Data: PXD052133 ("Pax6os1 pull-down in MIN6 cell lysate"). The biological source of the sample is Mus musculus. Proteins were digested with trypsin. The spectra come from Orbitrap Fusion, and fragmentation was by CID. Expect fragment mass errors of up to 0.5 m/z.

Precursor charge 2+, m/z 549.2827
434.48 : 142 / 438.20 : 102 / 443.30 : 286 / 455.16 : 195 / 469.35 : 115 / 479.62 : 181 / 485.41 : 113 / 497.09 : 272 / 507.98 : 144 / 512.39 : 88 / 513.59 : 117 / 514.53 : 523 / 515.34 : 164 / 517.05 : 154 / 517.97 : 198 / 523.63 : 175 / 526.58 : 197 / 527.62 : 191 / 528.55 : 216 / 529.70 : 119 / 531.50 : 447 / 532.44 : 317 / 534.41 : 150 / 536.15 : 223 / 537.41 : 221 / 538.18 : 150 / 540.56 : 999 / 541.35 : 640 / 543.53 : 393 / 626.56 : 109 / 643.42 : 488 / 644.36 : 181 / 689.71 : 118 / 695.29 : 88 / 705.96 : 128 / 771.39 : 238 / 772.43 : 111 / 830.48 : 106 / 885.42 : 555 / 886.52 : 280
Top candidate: LVNGASANEGR(+10), probability 50%
Precursor neutral mass: 1096.551 Da
Peak labels:
434.48 : 142 n/a / 438.20 : 102 b5-NH3 / 443.30 : 286 y9++ / 455.16 : 195 b5 / 469.35 : 115 n/a / 479.62 : 181 n/a / 485.41 : 113 y4 / 497.09 : 272 n/a / 507.98 : 144 n/a / 512.39 : 88 n/a / 513.59 : 117 n/a / 514.53 : 523 n/a / 515.34 : 164 n/a / 517.05 : 154 n/a / 517.97 : 198 n/a / 523.63 : 175 n/a / 526.58 : 197 n/a / 527.62 : 191 n/a / 528.55 : 216 n/a / 529.70 : 119 n/a / 531.50 : 447 n/a / 532.44 : 317 n/a / 534.41 : 150 n/a / 536.15 : 223 n/a / 537.41 : 221 n/a / 538.18 : 150 n/a / 540.56 : 999 parent-H2O++ / 541.35 : 640 n/a / 543.53 : 393 n/a / 626.56 : 109 n/a / 643.42 : 488 y6 / 644.36 : 181 y6 13C / 689.71 : 118 n/a / 695.29 : 88 n/a / 705.96 : 128 n/a / 771.39 : 238 y8 / 772.43 : 111 y8 13C / 830.48 : 106 n/a / 885.42 : 555 y9 / 886.52 : 280 y9 13C